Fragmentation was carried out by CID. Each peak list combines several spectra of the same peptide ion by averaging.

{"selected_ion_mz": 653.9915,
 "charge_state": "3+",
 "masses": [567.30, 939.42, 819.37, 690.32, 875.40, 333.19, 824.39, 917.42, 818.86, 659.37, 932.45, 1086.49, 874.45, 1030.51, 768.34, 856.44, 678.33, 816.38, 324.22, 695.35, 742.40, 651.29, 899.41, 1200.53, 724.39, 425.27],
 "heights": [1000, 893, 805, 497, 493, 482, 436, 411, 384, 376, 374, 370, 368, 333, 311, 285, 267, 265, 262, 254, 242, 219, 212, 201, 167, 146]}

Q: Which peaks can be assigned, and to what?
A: b3 324.22 | y2 333.19 | b4 425.27 | y4 567.30 | y10 2+ 651.29 | b6 659.37 | y5-NH3 678.33 | y5 695.35 | b7-H2O 742.40 | y12 2+ 768.34 | y13 2+ 818.86 | y6 824.39 | b8-H2O 856.44 | b8 874.45 | y14 2+ 875.40 | y7 939.42 | y8 1086.49 | y9 1200.53

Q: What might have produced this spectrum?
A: PLLTFSTNFDEQPHWK
Certainty: near certain, 99%